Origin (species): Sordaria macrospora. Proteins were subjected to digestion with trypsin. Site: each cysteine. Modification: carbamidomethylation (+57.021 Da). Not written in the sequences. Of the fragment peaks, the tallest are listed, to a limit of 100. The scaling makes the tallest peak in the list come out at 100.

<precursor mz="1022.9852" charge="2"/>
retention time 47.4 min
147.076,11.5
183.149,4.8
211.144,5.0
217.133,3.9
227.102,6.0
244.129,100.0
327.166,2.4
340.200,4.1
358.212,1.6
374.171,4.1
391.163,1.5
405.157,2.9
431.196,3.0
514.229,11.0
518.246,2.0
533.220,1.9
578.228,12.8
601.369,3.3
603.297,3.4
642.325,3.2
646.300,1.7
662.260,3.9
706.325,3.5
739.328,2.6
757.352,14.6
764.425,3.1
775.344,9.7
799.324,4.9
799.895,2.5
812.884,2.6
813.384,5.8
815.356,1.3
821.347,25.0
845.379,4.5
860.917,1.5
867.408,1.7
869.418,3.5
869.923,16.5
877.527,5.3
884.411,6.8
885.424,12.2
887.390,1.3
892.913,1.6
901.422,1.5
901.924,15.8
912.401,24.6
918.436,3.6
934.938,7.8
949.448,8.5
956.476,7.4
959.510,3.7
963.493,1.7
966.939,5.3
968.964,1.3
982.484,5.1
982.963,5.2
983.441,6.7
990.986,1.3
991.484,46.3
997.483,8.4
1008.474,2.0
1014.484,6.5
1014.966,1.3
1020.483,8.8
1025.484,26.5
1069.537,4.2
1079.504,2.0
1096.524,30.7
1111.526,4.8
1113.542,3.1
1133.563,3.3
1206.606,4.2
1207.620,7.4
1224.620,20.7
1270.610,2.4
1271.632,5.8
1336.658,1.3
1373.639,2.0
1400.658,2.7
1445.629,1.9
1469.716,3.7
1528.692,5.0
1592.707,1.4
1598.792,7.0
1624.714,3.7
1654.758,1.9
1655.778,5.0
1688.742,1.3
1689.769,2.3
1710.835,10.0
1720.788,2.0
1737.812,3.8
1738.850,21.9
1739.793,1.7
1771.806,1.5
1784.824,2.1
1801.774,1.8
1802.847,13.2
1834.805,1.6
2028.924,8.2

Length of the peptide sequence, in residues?
17 residues.

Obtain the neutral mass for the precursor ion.
2043.956 Da = 2 × (m/z − 1.00728).

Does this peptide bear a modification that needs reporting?
Yes, this peptide carries oxidation on M15.

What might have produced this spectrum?
LPFCQEHLAKPFEGM[Oxidation]PQ [99%]

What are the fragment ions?
y1 147.076
a2 183.149
b2 211.144
y2-NH3 227.102
y2 244.129
y3-CH4SO 327.166
b3-H2O 340.200
b3 358.212
internal PFE 374.171
y3 391.163
internal PFC 405.157
b4 518.246
internal PFCQ 533.220
internal PFEGM[Oxidation] 578.228
b5 646.300
internal PFCQE 662.260
y7-CH4SO 757.352
b6 775.344
y7 821.347
a7 884.411
b15-NH3²⁺ 892.913
b15²⁺ 901.422
b7 912.401
y8 949.448
y9-CH4SO 956.476
prec-CH4SO²⁺ 990.986
y9 1020.483
b8 1025.484
b9-NH3 1079.504
b9 1096.524
y10 1133.563
b10-H2O 1206.606
b10 1224.620
y11 1270.610
b15-NH3 1784.824
y15 1834.805

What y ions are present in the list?
y1, y2, y3, y7, y8, y9, y10, y11 and y15.

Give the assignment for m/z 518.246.
Ion b4 is the peak at m/z 518.246: the first 4 residues (LPFC), charge 1+.